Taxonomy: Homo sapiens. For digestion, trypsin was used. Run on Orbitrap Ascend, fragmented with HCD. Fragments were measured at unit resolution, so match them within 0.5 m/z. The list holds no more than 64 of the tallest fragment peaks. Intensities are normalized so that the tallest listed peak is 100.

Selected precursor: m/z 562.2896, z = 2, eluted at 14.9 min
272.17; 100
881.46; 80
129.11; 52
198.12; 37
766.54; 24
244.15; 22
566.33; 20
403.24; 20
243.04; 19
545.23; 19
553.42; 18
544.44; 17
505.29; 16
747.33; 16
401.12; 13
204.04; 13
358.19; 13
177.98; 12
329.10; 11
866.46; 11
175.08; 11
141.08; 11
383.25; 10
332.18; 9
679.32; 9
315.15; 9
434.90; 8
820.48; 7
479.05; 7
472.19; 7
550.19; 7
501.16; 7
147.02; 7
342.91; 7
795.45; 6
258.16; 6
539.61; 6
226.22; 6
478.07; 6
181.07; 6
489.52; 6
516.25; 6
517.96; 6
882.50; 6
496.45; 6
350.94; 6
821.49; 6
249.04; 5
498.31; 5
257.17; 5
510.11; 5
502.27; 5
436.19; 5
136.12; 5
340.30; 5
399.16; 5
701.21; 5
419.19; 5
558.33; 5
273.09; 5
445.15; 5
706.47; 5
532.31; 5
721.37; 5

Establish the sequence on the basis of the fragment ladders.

The neutral mass is 1122.565 Da for the 2+ precursor at m/z 562.2896.

y ions in order from the C-terminus, measured from water plus a proton (19.018):
y1 147.02: +128.00 = K/Q
y2 204.04: +57.02 = G
y3 332.18: +128.14 = K/Q
y4 403.24: +71.06 = A
y5 566.33: +163.09 = Y
y6 679.32: +112.99 = L/I
y7 766.54: +87.22 = S
y8 881.46: +114.92 = D
The whole peptide (MH+) lies 242.11 above the last y ion, matching a gap that could be E + L/I, or K/Q + N

b ladder from the N-terminus, baseline proton = 1.007:
b2 243.04: +242.03 = a gap that could be E + L/I, or K/Q + N
b3 358.19: +115.15 = D
b4 445.15: +86.96 = S
b5 558.33: +113.18 = L/I
b6 721.37: +163.04 = Y

Result: <242.03>DSLYA(K/Q)G(K/Q), incomplete where a mass is shown. I and L are not distinguished.

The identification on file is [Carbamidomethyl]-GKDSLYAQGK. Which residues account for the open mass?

242.03 Da is [Carbamidomethyl]-GK, whose residues add up to 242.138.
Whole peptide: calculated 1122.567 Da, measured 1122.565.

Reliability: probable, 85%
Assigned peaks: 129.11 (y1-H2O+); 136.12 (immonium Y); 147.02 (y1+); 204.04 (y2+); 226.22 (b2-NH3+); 243.04 (b2+); 315.15 (y3-NH3+); 332.18 (y3+); 358.19 (b3+); 403.24 (y4+); 445.15 (b4+); 505.29 (y9++); 553.42 (precursor-H2O++); 558.33 (b5+); 566.33 (y5+); 679.32 (y6+); 721.37 (b6+); 766.54 (y7+); 881.46 (y8+); 882.50 (y8+ M+1)